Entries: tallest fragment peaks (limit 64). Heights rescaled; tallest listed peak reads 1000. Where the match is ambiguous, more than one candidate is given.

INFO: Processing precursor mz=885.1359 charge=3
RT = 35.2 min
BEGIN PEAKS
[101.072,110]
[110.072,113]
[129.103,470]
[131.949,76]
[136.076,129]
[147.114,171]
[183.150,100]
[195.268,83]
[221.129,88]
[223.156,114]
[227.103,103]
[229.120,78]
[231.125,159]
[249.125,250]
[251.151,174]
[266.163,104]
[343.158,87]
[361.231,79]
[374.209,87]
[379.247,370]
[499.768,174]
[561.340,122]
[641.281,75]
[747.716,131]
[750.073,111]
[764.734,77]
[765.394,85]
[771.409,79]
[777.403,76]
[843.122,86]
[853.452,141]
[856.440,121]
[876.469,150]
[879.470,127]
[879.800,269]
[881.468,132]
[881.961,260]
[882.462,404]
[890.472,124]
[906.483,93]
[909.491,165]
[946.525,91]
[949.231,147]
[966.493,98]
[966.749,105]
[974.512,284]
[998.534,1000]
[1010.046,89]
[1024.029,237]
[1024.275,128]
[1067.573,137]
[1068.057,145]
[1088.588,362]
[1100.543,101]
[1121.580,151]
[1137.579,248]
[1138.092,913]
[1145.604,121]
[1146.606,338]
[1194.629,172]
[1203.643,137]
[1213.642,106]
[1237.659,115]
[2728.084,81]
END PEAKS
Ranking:
1) KHIPIYLTEDMVGHKLGEFAPTR[+0.9840], probability 0.25
2) another sequence or form, probability 0.75
Fragment matches:
  110.07 immonium H
  136.08 immonium Y
  266.16 b2
  361.23 b3-H2O
  374.21 y3
  379.25 b3
  879.47 precursor-NH3+++
  879.80 precursor-NH3+++ isotope
  881.96 b15++
  882.46 b15++ isotope
  1024.03 y18-H2O++
  1138.09 y20++
  1194.63 y21++
  1213.64 y11

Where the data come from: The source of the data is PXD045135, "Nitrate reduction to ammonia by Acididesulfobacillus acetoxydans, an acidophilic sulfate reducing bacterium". Origin (species): Acididesulfobacillus acetoxydans. Sample details: strain: DSM 29876; material: cells; medium: anoxic basal medium with glycerol and yeast extract; time: mid-exponential phase; treatment: sulfate as electron acceptor (20 mM sulfate). Peptides were generated by digestion with trypsin. MS2 spectra: HCD, acquired on Orbitrap Exploris 480.